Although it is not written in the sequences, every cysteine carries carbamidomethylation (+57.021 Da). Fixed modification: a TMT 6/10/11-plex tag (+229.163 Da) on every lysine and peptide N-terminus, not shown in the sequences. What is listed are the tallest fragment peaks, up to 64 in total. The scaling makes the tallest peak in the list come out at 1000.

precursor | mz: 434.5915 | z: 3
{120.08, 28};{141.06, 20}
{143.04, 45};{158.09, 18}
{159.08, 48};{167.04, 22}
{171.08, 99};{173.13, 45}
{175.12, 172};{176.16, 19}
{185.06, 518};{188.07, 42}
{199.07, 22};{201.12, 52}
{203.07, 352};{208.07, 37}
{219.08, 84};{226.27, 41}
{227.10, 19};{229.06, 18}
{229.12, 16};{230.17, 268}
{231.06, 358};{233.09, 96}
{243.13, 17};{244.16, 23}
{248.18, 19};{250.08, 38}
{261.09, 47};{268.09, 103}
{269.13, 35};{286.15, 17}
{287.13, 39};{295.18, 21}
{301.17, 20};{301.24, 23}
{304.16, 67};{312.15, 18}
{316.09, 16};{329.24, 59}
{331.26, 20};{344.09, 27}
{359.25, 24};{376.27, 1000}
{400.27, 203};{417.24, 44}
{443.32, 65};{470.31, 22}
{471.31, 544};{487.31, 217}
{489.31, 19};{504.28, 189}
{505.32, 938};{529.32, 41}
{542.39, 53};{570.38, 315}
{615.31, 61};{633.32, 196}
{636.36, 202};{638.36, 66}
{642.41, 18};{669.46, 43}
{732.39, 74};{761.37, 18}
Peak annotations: 175.12 (y1) | 304.16 (y2) | 417.24 (y3) | 504.28 (y4) | 633.32 (y5) | 732.39 (y6) | 329.24 (b1) | 400.27 (b2) | 471.31 (b3) | 570.38 (b4) | 158.09 (y1-NH3) | 286.15 (y2-H2O) | 287.13 (y2-NH3) | 615.31 (y5-H2O) | 301.24 (a1) | 443.32 (a3) | 542.39 (a4) | 230.17 (tag ion)
Peptide: VAAVVESLER (0.99)
Modified residues: only the fixed ones | Formula: C54[13C]4H101N14[15N]O18 | Theoretical neutral mass: 1300.7554 Da | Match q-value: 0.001 | Source protein: Probable phospholipid-transporting ATPase IIB (ATP9B, O43861) | Observed mass: 1300.753 Da | Order not shown by the fragments: none

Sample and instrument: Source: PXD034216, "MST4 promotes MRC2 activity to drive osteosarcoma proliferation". Source organism: Homo sapiens. The sample: strain: SaOS-2; material: osteosarcoma cells; tmt mix: MST4 overexpression and empty vector control, three replicates each. Proteolytic enzyme: trypsin. Fragmentation: HCD; instrument: Orbitrap Fusion.